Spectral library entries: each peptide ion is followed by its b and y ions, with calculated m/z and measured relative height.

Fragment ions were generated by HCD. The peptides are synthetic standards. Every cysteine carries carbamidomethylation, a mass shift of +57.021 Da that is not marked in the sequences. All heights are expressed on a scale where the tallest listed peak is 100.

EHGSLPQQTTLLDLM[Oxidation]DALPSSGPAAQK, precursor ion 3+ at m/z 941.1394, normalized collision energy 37
147.11 10 y1
267.11 14 b2
275.17 6 y2
324.13 5 b3
346.21 11 y3
411.16 6 b4
421.72 5 y9^2
439.21 3 b8^2
489.74 3 b9^2
514.30 18 y5
524.25 28 b5
571.32 23 y6
658.35 19 y7
745.38 13 y8
749.36 10 b7
767.40 4 b14^2
842.44 100 y9
877.42 7 b8
955.52 11 y10
978.46 3 b9
1026.56 8 y11
1079.51 3 b10
1141.58 5 y12
1192.60 7 b11
1249.64 10 y24^2
1288.62 4 y13
1305.68 7 b12

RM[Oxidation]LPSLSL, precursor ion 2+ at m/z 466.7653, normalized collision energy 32
132.10 69 y1
219.13 100 y2
257.64 2 b4^2
301.16 4 b5^2
304.14 7 b2
332.22 2 y3
401.22 6 b7^2
417.23 38 b3
516.30 2 y5
601.31 89 b5
714.40 75 b6
801.43 27 b7

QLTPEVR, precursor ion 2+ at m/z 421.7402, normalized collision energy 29
175.12 14 y1
242.15 12 b2
250.65 52 y4^2
274.19 44 y2
301.17 8 y5^2
343.20 4 b3
403.23 25 y3
500.28 100 y4
601.33 63 y5
714.41 8 y6

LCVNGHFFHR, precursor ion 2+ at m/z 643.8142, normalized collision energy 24
175.12 48 y1
274.12 78 b2
312.18 35 y2
373.19 19 b3
457.72 17 y7^2
459.25 25 y3
507.26 68 y8^2
587.27 100 y9^2
606.31 35 y4
681.31 22 b6
743.37 15 y5
800.40 38 y6
828.38 26 b7
914.44 78 y7
975.45 13 b8
1013.51 82 y8
1112.51 34 b9

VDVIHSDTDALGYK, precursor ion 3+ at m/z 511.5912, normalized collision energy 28
147.11 6 y1
215.10 21 b2
310.18 4 y2
314.17 2 b3
367.20 9 y3
480.28 5 y4
491.73 1 b9^2
551.32 8 y5
553.76 51 y10^2
610.30 20 y11^2
651.35 3 b6
659.84 37 y12^2
666.35 4 y6
717.35 100 y13^2
767.39 4 y7
882.42 4 y8
969.45 19 y9
982.45 1 b9
1053.48 2 b10
1106.51 8 y10

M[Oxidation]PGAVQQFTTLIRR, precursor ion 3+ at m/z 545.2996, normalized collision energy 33
175.12 17 y1
245.10 12 b2
302.12 3 b3
329.72 3 y5^2
373.15 3 b4
380.25 3 y6^2
444.30 2 y3
453.78 7 y7^2
472.22 2 b5
517.81 17 y8^2
581.84 45 y9^2
631.37 33 y10^2
658.44 2 y5
666.89 35 y11^2
695.40 100 y12^2
730.39 1 b13^2
743.93 68 y13^2
759.48 2 y6
906.55 2 y7

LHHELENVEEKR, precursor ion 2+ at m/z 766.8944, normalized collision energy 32
175.12 13 y1
251.15 45 b2
303.21 12 y2
388.21 14 b3
432.26 5 y3
517.25 9 b4
641.82 100 y10^2
710.35 25 y11^2
774.41 11 y6
903.45 13 y7
1016.54 29 y8
1145.58 39 y9
1230.57 4 b10
1282.64 54 y10

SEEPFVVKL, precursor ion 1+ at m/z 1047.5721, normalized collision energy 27
217.08 3 b2
260.20 15 y2
346.12 9 b3
359.27 18 y3
443.18 8 b4
458.33 13 y4
590.25 26 b5
605.40 2 y5
689.31 100 b6
702.45 66 y6
788.38 97 b7
831.50 19 y7
916.48 8 b8

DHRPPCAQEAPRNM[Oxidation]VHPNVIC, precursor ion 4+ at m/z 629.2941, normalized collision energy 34
179.05 100 y1
253.09 17 b2
253.63 1 b4^2
292.13 22 y2
302.15 2 b5^2
382.17 6 b6^2
409.19 10 b3
417.69 4 b7^2
481.72 5 b8^2
506.25 1 b4
546.24 6 b9^2
550.25 4 y9^2
559.58 8 b14^3
581.76 5 b10^2
592.61 6 b15^3
602.30 6 y5
603.30 4 b5
638.29 16 b16^3
670.31 14 y17^3
670.64 15 b17^3
702.66 2 y18^3
708.66 21 b18^3
741.68 5 b19^3
754.69 2 y19^3
765.35 1 b13^2
834.37 1 b7
838.87 3 b14^2
888.41 9 b15^2
956.94 9 b16^2

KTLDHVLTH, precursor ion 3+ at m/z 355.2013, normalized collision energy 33
156.08 100 y1
257.12 29 y2
298.16 1 b5^2
303.67 13 y5^2
361.19 8 y6^2
370.21 19 y3
417.73 3 y7^2
458.26 5 b4
468.25 6 y8^2
469.28 12 y4
595.32 5 b5
606.34 5 y5
721.36 7 y6